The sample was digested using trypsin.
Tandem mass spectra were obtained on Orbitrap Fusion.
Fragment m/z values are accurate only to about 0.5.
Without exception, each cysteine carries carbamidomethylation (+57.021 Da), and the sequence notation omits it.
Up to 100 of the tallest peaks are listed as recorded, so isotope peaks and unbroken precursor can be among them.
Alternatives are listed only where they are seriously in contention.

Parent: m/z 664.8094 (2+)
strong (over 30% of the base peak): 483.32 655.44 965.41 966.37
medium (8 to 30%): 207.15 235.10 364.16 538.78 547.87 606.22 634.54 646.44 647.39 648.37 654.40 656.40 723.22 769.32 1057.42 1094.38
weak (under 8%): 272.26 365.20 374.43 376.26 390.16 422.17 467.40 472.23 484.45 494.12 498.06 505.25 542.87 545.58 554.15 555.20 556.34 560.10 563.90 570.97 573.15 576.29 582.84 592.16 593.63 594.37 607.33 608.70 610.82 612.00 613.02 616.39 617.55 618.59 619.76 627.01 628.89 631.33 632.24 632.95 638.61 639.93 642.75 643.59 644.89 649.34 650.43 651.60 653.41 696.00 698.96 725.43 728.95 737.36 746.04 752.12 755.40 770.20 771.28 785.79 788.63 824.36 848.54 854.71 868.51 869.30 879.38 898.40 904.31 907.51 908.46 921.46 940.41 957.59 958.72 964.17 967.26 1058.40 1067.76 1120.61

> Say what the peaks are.
390.16 [y4], 505.25 [y5], 606.22 [y6], 769.32 [y7], 965.41 [y9], 483.32 [y9++], 1094.38 [y10], 547.87 [y10++], 235.10 [b2], 364.16 [b3], 560.10 [b5], 723.22 [b6], 824.36 [b7], 538.78 [y10-H2O++], 207.15 [a2], 655.44 [prec-H2O++], 365.20 [b3 13C], 607.33 [y6 13C], 770.20 [y7 13C], 966.37 [y9 13C]

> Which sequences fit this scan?
SFEPVYTDGSAR
How sure: 99%

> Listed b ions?
b2, b3, b5, b6 and b7.

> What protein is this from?
Aconitase/3-isopropylmalate dehydratase large subunit alpha/beta/alpha domain-containing protein (KP509_21G089800, A0A8T2SE73), residues 326 to 337.

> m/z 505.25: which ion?
m/z 505.25 represents y5, namely the last 5 residues (DGSAR), charge 1+.

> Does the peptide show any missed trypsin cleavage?
There are none.